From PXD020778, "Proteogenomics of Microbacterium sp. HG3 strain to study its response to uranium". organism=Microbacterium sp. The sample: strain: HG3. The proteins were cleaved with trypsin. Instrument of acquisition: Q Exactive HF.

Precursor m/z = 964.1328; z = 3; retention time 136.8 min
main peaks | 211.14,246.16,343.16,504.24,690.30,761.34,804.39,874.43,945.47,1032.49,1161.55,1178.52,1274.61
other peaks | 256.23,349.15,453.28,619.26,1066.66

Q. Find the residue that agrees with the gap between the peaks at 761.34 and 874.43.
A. With a residue mass of 113.08, leucine or isoleucine (L/I) matches the gap of 113.09.

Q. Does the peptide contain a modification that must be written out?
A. None.

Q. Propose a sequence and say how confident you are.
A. AYNLDQVMDGALDPIIESAIAADEEAR
Confidence: 99%

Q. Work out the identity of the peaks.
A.
m/z 761.34: y7+
m/z 874.43: y8+
m/z 690.30: y6+
m/z 1032.49: y10+
m/z 211.14: int(PI)
m/z 1274.61: y12+
m/z 1161.55: y11+
m/z 504.24: y4+
m/z 804.39: b7+
m/z 246.16: y2+
m/z 343.16: int(NLD)
m/z 1178.52: b11+
m/z 945.47: y9+
m/z 349.15: b3+

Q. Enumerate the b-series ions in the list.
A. b3, b7 and b11.

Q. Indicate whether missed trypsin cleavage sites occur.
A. No.